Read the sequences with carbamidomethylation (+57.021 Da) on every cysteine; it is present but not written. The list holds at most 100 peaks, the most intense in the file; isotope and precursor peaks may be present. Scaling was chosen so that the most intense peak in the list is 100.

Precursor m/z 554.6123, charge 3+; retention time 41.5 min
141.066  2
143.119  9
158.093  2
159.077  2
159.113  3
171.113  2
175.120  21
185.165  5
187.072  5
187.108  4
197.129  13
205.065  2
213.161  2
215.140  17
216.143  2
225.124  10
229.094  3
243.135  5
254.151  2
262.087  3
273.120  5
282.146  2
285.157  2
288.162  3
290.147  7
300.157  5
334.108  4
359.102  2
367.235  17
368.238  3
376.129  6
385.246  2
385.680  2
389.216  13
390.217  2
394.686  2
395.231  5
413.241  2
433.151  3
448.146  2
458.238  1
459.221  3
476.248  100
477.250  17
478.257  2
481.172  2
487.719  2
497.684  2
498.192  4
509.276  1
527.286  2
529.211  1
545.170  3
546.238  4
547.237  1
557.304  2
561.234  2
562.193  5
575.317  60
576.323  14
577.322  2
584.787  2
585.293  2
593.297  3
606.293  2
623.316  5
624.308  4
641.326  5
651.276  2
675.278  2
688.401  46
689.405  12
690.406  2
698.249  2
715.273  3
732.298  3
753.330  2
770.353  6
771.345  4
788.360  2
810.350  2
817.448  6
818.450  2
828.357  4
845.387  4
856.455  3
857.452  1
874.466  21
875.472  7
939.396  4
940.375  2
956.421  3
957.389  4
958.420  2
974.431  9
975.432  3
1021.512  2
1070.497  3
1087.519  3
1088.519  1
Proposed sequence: ELGINNM(+15.99)GELVSVDR
Estimated probability: 99%
Modifications: oxidation on M7; Calculated monoisotopic mass: 1660.8090 Da; Intensity explained: 82%; From protein: Leucine-rich repeat neuronal protein 1 (LRRN1, Q6UXK5); Protein positions: 291-305; Organism: Homo sapiens
Peak annotations:
  175.120 y1
  290.147 y2
  389.216 y3
  476.248 y4
  575.317 y5
  288.162 y5²⁺
  688.401 y6
  817.448 y7
  874.466 y8
  243.135 b2
  300.157 b3
  413.241 b4
  527.286 b5
  641.326 b6
  788.360 b7
  845.387 b8
  974.431 b9
  1087.519 b10
  158.093 y1-NH3
  273.120 y2-NH3
  458.238 y4-H2O
  459.221 y4-NH3
  557.304 y5-H2O
  856.455 y8-H2O
  225.124 b2-H2O
  282.146 b3-H2O
  395.231 b4-H2O
  509.276 b5-H2O
  623.316 b6-H2O
  770.353 b7-H2O
  771.345 b7-NH3
  828.357 b8-NH3
  956.421 b9-H2O
  215.140 a2
  385.246 a4
  143.119 LG-CO internal
  159.077 GE-CO internal
  159.113 VS-CO internal
  171.113 LG internal
  185.165 LV-CO internal
  187.072 GE internal
  187.108 VS internal
  205.065 M(+15.99)G internal
  213.161 LV internal
  229.094 NN internal
  262.087 NM(+15.99) internal
  285.157 GIN internal
  334.108 M(+15.99)GE internal
  376.129 NNM(+15.99) internal
  433.151 NNM(+15.99)G internal
  216.143 a2 isotope
  390.217 y3 isotope
  477.250 y4 isotope
  478.257 y4 2nd isotope
  576.323 y5 isotope
  577.322 y5 2nd isotope
  689.405 y6 isotope
  690.406 y6 2nd isotope
  818.450 y7 isotope
  857.452 y8-H2O isotope
  875.472 y8 isotope
  975.432 b9 isotope
  1088.519 b10 isotope

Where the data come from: Organism of origin: Homo sapiens. The peptides result from digestion with trypsin. Fragmentation was done with HCD.